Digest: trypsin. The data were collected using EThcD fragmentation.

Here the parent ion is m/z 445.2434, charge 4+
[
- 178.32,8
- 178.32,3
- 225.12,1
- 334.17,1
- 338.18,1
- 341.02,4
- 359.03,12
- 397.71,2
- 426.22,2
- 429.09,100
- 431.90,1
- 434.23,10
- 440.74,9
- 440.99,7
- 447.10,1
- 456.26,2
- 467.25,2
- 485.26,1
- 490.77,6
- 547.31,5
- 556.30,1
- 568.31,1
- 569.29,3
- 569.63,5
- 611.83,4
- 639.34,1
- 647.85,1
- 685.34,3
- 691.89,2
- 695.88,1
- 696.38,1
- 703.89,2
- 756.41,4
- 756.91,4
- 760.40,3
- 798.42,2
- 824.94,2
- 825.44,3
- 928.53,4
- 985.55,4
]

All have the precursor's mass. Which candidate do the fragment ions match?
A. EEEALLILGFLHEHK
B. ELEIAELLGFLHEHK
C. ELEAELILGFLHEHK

B, sequence ELEIAELLGFLHEHK.

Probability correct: 99%
Peak assignments: 434.23 = y7++, 490.77 = y8++, 547.31 = y9++, 611.83 = y10++, 431.90 = y11+++, 703.89 = y12++, 397.71 = z6++, 426.22 = z7++, 639.34 = z11++, 695.88 = z12++, 760.40 = z13++, 485.26 = b4+, 556.30 = b5+, 685.34 = b6+, 798.42 = b7+, 928.53 = c8+, 985.55 = c9+, 691.89 = c12++, 756.41 = c13++, 824.94 = c14++, 225.12 = b2-H2O+, 467.25 = b4-H2O+, 440.74 = precursor-H2O++++, 440.99 = precursor-H2O++++ M+1, 696.38 = z12++ M+1, 756.91 = c13++ M+1, 825.44 = c14++ M+1